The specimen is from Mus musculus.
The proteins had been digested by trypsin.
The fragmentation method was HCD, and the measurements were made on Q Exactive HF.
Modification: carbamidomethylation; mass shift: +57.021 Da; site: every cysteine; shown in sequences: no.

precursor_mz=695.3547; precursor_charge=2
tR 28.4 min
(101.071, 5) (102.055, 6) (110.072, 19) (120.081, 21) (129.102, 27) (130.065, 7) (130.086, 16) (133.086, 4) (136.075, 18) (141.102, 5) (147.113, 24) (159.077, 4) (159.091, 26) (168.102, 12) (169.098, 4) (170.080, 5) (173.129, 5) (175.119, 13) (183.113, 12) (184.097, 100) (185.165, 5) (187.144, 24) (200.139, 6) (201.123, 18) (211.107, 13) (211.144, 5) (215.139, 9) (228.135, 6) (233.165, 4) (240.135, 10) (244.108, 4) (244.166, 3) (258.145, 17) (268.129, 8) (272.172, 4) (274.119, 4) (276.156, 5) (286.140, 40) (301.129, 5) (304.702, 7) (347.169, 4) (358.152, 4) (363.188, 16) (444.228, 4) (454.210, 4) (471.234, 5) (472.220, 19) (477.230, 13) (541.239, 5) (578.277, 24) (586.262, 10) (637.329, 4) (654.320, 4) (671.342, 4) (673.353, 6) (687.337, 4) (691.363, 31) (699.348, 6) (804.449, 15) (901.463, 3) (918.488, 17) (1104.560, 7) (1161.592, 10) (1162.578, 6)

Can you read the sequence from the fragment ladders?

Neutral mass 1388.695 Da (precursor m/z 695.3547, 2+).

y ions read from the C-terminal end; the starting point is water plus a proton (19.018):
y1 147.113: +128.095 = K
y2 276.156: +129.043 = E
y3 363.188: +87.032 = S
y4 477.230: +114.042 = N
y5 578.277: +101.047 = T
y6 691.363: +113.086 = L/I
y7 804.449: +113.086 = L/I
y8 918.488: +114.039 = N
y9 1104.560: +186.072 = W
y10 1161.592: +57.032 = G
From the final y ion to the whole peptide (MH+): 228.11 = a gap consistent with D + L/I, or E + V, or M + P

b ladder from the N-terminus, baseline proton = 1.007:
b2 286.140: +285.133 = a gap consistent with E + R, or V + W
b3 472.220: +186.080 = W
b4 586.262: +114.042 = N
b5 699.348: +113.086 = L/I

These singly charged ions give only part of the sequence: [228.11]GWNLLTNSEK. I and L are not distinguished.

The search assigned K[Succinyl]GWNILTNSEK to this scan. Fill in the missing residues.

228.11: K[Succinyl], 228.111 by calculation
Its calculated mass is 1388.694 Da, and the precursor gives 1388.695.

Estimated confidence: 0.90
Explained peaks:
b2	286.140
y6	691.363
y1-H2O	129.102
W immonium	159.091
internal LT-CO	187.144
y5	578.277
y1	147.113
b3	472.220
a1	201.123
a2	258.145
y8	918.488
y1-NH3	130.086
y3	363.188
y7	804.449
y4	477.230
b4	586.262
y10	1161.592
internal LT	215.139
b2-H2O	268.129
y9	1104.560
E immonium	102.055
internal NI	228.135
internal NI-CO	200.139
y6-H2O	673.353
b5	699.348
y2	276.156
internal WN	301.129
internal GWNI	471.234
internal GWN	358.152
a3	444.228
internal GW	244.108
b3-H2O	454.210
y8-NH3	901.463